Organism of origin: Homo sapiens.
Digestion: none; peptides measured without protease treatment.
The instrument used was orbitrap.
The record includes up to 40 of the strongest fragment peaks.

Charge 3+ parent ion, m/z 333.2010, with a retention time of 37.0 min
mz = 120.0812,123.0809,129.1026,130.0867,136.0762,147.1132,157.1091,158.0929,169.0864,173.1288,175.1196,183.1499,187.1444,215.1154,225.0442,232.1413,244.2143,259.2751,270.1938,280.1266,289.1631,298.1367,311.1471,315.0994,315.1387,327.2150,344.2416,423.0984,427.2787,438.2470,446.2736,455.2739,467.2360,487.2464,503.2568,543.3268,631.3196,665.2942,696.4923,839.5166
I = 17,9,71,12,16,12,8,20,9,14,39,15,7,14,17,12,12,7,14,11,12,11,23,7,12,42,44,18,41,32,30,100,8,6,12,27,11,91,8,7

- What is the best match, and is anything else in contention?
  RLGQPLTGR, high, 99%

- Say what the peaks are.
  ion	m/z
y1-H2O+	157.1091
y1-NH3+	158.0929
y1+	175.1196
y2-NH3+	215.1154
y2+	232.1413
b2+	270.1938
b3+	327.2150
a4+	427.2787
b4-NH3+	438.2470
y4+	446.2736
b4+	455.2739
y5+	543.3268

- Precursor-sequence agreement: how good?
  Against the calculated m/z of 333.2016, the error is -1.7 ppm.

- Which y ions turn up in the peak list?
  y1, y2, y4 and y5.

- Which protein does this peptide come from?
  Small ribosomal subunit protein mS39 (PTCD3, Q96EY7), residues 15 to 23.